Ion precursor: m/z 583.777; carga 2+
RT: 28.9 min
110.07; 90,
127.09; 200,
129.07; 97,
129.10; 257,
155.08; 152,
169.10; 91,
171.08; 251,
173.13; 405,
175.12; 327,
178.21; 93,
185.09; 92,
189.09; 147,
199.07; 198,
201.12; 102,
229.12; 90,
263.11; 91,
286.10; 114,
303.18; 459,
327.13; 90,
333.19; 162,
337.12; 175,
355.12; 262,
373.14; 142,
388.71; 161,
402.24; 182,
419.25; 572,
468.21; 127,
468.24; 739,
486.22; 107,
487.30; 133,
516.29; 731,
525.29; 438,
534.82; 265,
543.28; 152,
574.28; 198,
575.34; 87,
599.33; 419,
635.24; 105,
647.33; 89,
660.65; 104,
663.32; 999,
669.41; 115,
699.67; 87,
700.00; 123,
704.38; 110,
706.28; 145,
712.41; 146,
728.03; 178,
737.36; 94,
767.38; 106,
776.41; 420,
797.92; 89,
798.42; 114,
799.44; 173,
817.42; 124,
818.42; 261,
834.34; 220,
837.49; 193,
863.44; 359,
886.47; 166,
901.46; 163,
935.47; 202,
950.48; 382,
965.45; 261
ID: ESSSLM(ox)NVQR, 99%
Elemental formula: C45H79N15O19S
Intensity explained: 40%
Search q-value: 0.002
Protein match: DNA excision repair protein ERCC-5 (ERCC5, P28715)
Location: 1106-1115
Protein's organism: Homo sapiens
Fragment ions:
175.12,y1
189.09,a2
199.07,b2-H2O
286.10,b3-H2O
303.18,y2
373.14,b4-H2O
388.71,y6++
402.24,y3
486.22,b5-H2O
516.29,y4
599.33,y5-CH4SO
663.32,y5
712.41,y6-CH4SO
776.41,y6
799.44,y7-CH4SO
863.44,y7
886.47,y8-CH4SO
950.48,y8

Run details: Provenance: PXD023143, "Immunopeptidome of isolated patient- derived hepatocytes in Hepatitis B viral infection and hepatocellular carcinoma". The analysed material came from Homo sapiens. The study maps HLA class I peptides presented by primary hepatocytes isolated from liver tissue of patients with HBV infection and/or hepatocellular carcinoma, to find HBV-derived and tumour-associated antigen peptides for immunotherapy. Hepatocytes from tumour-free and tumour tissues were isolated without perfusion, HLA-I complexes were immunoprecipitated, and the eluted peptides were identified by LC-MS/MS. Recorded for this sample: extract: HLA-I bound peptides (immunoprecipitation). Peptides analyzed as is, no protease digest. Spectra from Orbitrap Fusion Lumos, fragmentation method HCD.